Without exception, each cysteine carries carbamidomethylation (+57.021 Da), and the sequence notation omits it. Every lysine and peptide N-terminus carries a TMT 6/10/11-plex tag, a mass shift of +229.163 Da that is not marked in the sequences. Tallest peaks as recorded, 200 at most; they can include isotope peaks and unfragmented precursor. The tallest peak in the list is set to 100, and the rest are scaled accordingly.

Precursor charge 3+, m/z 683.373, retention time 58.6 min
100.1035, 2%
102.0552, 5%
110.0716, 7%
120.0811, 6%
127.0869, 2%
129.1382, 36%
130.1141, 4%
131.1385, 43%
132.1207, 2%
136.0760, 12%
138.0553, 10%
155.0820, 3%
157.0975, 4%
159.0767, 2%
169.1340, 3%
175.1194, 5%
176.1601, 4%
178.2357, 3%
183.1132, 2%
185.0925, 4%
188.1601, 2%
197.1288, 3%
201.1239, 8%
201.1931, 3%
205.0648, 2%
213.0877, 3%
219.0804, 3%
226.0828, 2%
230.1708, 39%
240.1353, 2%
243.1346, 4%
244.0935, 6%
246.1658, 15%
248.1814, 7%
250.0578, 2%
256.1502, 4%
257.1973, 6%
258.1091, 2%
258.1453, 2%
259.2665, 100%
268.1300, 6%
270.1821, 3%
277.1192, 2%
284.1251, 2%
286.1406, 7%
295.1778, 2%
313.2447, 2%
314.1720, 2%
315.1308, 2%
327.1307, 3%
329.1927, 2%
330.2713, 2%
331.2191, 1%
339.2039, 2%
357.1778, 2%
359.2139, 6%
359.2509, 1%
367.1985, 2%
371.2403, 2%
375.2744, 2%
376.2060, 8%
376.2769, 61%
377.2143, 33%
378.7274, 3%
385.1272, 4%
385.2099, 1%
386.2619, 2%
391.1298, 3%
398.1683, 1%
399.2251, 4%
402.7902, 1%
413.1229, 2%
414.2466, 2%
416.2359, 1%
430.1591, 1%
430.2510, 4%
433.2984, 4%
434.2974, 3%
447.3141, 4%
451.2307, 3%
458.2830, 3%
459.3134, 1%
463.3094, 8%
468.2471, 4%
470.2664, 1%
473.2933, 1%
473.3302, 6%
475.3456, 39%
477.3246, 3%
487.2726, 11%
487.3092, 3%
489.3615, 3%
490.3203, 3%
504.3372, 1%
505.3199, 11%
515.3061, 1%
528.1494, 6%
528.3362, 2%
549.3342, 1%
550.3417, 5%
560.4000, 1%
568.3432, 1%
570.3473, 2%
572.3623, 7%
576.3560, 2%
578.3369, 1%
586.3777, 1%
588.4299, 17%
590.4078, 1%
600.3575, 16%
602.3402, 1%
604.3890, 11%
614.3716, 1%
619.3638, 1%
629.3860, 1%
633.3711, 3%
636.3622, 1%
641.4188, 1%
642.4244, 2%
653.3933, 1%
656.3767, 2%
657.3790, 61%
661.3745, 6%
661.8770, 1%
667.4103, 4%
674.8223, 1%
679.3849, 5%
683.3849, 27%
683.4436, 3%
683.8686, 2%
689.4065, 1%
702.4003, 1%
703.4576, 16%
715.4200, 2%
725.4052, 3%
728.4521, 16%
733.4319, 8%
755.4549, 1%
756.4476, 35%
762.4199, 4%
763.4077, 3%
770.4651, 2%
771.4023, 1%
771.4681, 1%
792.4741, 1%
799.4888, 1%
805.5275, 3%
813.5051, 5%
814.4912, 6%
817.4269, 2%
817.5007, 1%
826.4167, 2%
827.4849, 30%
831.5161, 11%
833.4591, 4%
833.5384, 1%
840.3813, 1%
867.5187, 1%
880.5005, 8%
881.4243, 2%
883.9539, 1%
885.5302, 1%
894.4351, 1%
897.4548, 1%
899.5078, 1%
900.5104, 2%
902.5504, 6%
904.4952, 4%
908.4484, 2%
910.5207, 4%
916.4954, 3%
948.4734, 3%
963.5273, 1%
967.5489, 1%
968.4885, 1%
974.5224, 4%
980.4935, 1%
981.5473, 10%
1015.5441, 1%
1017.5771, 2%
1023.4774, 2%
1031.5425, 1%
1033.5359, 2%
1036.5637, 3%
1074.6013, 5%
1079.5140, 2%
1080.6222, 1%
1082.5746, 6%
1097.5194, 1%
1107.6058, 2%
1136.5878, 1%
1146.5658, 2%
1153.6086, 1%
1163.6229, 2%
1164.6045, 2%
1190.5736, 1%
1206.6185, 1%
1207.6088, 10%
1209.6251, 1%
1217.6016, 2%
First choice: EAGLGVAM[+15.9949]GN[+0.9840]AQDIVK
Probability: 0.95
Modified residues: oxidation on M8 and deamidation on N10
Calculated monoisotopic mass: 2047.1025 Da
Share of listed intensity explained: 45%
Backbone bonds with an ion: 15 of 15
Source protein: 5-amino-6-(5-phospho-D-ribitylamino)uracil phosphatase YcsE (ycsE, P42962)
Location: 210-225
Taxon: Bacillus subtilis
Neutral mass: 2047.097 Da
Order not fixed by the main ion series: none
What each peak is:
imm. E: 102.06
reporter: 129.14
reporter: 131.14
whole tag: 230.17
int GN[+0.9840]A: 244.09
int LGV: 270.18
int N[+0.9840]AQ: 315.13
a1: 331.22
int QDI: 357.18
b1: 359.21
y1-NH3: 359.25
y1: 376.28
int AM[+15.9949]GN[+0.9840]: 391.13
int N[+0.9840]AQD: 430.16
b2: 430.25
y2: 475.35
b3: 487.27
a4: 572.36
y3: 588.43
b4: 600.36
a5: 629.39
b5: 657.38
y4: 703.46
a6: 728.45
b6: 756.45
a7: 799.49
y5-H2O: 813.51
y5-NH3: 814.49
b7: 827.48
y5: 831.52
y6-NH3: 885.53
y6: 902.55
b8-CH4SO: 910.52
b9-CH4SO: 967.55
b8: 974.52
y7: 1017.58
b9: 1031.54
y8: 1074.60
b10-CH4SO: 1082.57
b10: 1146.57
b11-CH4SO: 1153.61
b11: 1217.60

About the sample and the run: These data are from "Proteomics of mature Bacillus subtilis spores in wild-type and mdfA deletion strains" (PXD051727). The origin of the sample is Bacillus subtilis PY79. Conditions of this sample: strain: PY79; material: mature spores; extract: high pH reversed-phase peptide fraction; fraction: 1. For digestion, trypsin was used. Mass spectrometer: Orbitrap Fusion.